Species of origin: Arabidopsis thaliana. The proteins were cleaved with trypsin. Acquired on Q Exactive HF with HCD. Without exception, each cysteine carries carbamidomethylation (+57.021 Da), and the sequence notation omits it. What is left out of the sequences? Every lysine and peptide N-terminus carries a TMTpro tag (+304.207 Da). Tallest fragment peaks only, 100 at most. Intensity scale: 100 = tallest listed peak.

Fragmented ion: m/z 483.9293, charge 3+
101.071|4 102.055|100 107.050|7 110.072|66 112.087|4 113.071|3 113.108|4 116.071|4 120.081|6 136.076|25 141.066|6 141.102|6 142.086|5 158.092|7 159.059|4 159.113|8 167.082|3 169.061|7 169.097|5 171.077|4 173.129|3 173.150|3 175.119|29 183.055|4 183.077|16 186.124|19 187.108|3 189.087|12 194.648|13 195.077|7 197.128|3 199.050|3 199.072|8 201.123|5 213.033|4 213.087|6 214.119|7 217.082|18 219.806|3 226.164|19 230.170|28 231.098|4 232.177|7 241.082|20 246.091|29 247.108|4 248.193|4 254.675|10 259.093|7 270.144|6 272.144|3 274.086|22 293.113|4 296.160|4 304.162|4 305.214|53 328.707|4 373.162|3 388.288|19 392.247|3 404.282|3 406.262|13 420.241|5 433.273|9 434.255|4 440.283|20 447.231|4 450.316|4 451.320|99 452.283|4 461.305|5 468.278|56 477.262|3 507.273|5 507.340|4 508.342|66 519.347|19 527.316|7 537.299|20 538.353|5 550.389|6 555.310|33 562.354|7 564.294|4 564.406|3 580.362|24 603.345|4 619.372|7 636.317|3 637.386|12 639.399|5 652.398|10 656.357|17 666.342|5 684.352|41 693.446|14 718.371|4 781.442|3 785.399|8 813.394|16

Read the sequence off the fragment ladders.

The neutral mass is 1448.766 Da for the 3+ precursor at m/z 483.9293.

y ladder as read from the C-terminus, with water plus a proton (19.018) as the base:
y1 451.320: +432.302 = K(+304.21)
y2 508.342: +57.022 = G
y3 637.386: +129.044 = E
Final y -> MH+: 812.39 = a gap of unknown composition

b series, reading in from the N-terminus, initial value a proton (1.007):
b1 468.278: +467.271 = Y with the terminal +304.21
b2 555.310: +87.032 = S
b3 684.352: +129.042 = E
b4 813.394: +129.042 = E
Final b -> MH+ less water: 618.37 = a gap consistent with K(+304.21) + W

So the match is YSEEEGK, and its mass works out to 1448.764 Da.

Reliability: fairly confident
Peak annotations: 451.32 is y1+ +K, 226.16 is y1++, 508.34 is y2+ +G, 254.68 is y2++, 637.39 is y3+ +E, 468.28 is b1+ +Y, 555.31 is b2+ +S, 684.35 is b3+ +E, 813.39 is b4+ +E, 619.37 is y3-H2O+, 537.30 is b2-H2O+, 666.34 is b3-H2O+, 440.28 is a1+, 527.32 is a2+, 656.36 is a3+, 785.40 is a4+, 102.06 is immonium E, 136.08 is immonium Y, 305.21 is cleaved tag